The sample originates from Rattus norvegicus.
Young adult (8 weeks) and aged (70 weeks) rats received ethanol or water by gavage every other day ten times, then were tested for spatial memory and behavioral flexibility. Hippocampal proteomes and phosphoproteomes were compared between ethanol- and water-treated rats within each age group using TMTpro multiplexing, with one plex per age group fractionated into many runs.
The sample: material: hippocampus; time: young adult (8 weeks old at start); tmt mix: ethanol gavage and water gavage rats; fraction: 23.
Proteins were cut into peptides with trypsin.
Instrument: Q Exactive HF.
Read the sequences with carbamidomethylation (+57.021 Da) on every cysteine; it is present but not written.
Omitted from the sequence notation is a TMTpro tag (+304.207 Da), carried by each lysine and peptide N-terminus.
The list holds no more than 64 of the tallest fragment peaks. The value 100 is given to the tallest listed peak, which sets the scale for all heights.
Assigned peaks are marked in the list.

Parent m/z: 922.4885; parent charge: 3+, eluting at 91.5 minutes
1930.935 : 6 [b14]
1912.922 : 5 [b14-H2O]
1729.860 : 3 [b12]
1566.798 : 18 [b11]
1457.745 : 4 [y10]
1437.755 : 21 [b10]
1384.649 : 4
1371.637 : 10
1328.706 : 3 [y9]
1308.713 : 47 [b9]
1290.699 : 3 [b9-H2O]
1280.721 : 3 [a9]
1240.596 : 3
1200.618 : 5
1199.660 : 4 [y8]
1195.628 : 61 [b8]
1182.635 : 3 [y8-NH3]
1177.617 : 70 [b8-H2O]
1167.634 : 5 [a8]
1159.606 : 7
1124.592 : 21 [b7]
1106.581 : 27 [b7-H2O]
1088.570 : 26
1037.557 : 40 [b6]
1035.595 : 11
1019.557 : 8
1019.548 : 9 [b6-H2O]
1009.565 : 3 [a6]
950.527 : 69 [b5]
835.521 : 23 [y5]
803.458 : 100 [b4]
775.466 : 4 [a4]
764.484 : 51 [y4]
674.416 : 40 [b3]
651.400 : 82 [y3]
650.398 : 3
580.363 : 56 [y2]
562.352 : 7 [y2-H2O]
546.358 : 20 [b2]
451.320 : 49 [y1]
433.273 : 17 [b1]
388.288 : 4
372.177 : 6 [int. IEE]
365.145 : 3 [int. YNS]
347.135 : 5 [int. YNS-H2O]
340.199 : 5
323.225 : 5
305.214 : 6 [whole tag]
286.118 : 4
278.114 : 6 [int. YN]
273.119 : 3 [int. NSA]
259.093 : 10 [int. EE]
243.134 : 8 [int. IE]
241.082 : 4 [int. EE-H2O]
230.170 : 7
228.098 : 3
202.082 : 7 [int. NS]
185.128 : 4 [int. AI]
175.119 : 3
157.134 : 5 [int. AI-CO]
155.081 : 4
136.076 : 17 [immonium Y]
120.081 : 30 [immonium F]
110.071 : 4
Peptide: QLQEFSSAIEEYNSALAEK
Match confidence: firm, 99%
PTMs: only the fixed ones
Elemental formula: C110[13C]14H195N25[15N]4O41
Calculated monoisotopic mass: 2764.4416 Da
Mass error: +0.7 ppm
Share of listed intensity explained: 90%
Residues whose order the peaks leave open: N13-S14